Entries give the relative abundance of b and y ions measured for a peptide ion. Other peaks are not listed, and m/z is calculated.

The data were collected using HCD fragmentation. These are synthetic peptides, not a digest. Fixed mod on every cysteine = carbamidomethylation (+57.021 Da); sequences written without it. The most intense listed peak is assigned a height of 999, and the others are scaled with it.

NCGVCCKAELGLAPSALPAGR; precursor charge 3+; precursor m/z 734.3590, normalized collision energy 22
175.119 8 y1
275.081 52 b2
332.102 14 b3
384.722 464 y8 2+
400.230 91 y4
420.240 87 y9 2+
431.171 37 b4
513.314 36 y5
540.207 29 b9 2+
584.352 29 y6
591.201 20 b5
596.749 47 b10 2+
625.260 173 b11 2+
671.383 39 y7
681.802 251 b12 2+
717.320 471 b13 2+
751.232 16 b6
768.436 999 y8
809.363 7 b15 2+
839.473 135 y9
844.881 13 b16 2+
885.953 35 y17 2+
901.423 18 b17 2+
952.557 22 y10
963.998 39 y19 2+
1009.579 40 y11
1079.407 20 b9
1192.491 13 b10
1249.512 17 b11
1362.596 29 b12
1433.633 97 b13

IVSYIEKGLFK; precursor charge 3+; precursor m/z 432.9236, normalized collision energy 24
147.113 35 y1
213.160 95 b2
294.181 27 y2
296.694 3 y5 2+
300.192 5 b3
361.216 2 y6 2+
407.265 4 y3
417.242 1 b7 2+
417.758 79 y7 2+
463.255 5 b4
464.287 37 y4
499.289 109 y8 2+
542.805 999 y9 2+
575.829 1 b10 2+
592.340 527 y10 2+
592.382 33 y5
721.424 100 y6
834.508 126 y7
890.498 6 b8
997.572 27 y8
1003.582 2 b9
1084.604 14 y9

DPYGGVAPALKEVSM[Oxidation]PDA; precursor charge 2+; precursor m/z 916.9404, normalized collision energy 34
205.082 46 y2
213.087 604 b2
302.135 999 y3
376.150 190 b3
433.172 138 b4
449.170 69 y4
490.193 416 b5
536.202 14 y5
587.295 28 y11 2+
589.262 377 b6
599.809 9 b12 2+
660.299 360 b7
729.369 8 y15 2+
757.352 17 b8
764.313 9 y7
828.389 73 b9
892.408 54 y8
941.473 58 b10
1005.492 53 y9
1173.582 150 y11
1198.610 25 b12
1244.619 60 y12
1297.679 20 b13
1400.709 9 y14
1457.730 16 y15